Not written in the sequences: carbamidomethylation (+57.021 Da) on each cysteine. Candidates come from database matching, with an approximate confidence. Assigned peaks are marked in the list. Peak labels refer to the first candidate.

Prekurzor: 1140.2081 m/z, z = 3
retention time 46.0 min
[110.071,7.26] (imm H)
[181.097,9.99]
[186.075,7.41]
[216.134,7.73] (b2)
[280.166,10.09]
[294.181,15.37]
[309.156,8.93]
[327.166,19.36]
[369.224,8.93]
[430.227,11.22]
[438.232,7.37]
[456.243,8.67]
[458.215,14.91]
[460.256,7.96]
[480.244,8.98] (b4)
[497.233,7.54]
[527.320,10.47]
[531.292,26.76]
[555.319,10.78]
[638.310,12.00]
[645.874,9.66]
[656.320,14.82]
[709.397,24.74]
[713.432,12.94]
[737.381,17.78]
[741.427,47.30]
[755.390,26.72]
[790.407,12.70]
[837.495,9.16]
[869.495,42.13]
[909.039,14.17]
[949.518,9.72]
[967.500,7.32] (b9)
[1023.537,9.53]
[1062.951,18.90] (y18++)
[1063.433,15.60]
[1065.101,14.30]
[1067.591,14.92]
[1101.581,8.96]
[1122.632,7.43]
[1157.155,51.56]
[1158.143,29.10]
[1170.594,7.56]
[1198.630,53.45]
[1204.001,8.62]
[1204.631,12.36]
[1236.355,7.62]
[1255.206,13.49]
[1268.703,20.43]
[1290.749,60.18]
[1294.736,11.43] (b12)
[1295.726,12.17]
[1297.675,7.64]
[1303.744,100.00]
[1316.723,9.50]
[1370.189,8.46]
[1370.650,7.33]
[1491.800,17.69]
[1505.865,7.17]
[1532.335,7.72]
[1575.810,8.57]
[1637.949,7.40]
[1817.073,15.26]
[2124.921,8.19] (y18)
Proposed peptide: KSTYSLSSILTLPSSEYQSHDAYTCEVSHK [60%]
Observed mass: 3417.602 Da

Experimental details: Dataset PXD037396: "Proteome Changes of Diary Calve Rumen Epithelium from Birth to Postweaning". The sample material stems from Bos taurus. The sample: strain: Holstein; material: rumen epithelium. The proteins had been digested by trypsin. The mass spectrometer used was Q Exactive HF, with HCD as the fragmentation method.